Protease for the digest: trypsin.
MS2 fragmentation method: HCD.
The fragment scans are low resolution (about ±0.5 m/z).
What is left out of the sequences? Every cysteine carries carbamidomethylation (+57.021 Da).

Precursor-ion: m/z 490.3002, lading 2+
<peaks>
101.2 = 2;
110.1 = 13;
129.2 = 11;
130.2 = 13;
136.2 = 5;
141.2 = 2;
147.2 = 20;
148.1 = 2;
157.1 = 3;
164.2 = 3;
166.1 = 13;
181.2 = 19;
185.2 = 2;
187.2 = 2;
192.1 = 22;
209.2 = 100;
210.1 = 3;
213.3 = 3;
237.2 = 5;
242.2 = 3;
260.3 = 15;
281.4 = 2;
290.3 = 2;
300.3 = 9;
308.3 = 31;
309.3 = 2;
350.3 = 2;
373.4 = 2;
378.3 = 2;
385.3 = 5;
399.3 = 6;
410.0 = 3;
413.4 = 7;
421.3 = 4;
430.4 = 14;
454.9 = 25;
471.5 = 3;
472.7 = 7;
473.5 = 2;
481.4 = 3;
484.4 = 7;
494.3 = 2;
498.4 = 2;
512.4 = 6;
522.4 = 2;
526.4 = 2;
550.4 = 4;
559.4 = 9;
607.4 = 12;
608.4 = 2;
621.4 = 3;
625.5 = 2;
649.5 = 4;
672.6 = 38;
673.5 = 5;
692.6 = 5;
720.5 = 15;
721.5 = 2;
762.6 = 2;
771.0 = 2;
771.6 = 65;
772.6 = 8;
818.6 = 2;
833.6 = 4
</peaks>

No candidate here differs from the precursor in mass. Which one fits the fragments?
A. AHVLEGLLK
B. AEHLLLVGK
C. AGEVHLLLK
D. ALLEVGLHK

Answer: A, AHVLEGLLK. b and y ions that find a matching peak: 15 for A, 3 for B, 9 for C and 5 for D.

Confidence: 99%
Matched peaks: [(147.2, "y(1)"), (260.3, "y(2)"), (373.4, "y(3)"), (430.4, "y(4)"), (559.4, "y(5)"), (672.6, "y(6)"), (771.6, "y(7)"), (454.9, "y(8)(2+)"), (209.2, "b(2)"), (308.3, "b(3)"), (421.3, "b(4)"), (550.4, "b(5)"), (607.4, "b(6)"), (720.5, "b(7)"), (833.6, "b(8)"), (129.2, "y(1)-H2O"), (130.2, "y(1)-NH3"), (242.2, "y(2)-H2O"), (413.4, "y(4)-NH3"), (192.1, "b(2)-NH3"), (290.3, "b(3)-H2O"), (181.2, "a(2)"), (481.4, "parent-H2O(2+)"), (110.1, "immonium H"), (608.4, "b(6)+i"), (673.5, "y(6)+i"), (721.5, "b(7)+i"), (772.6, "y(7)+i")]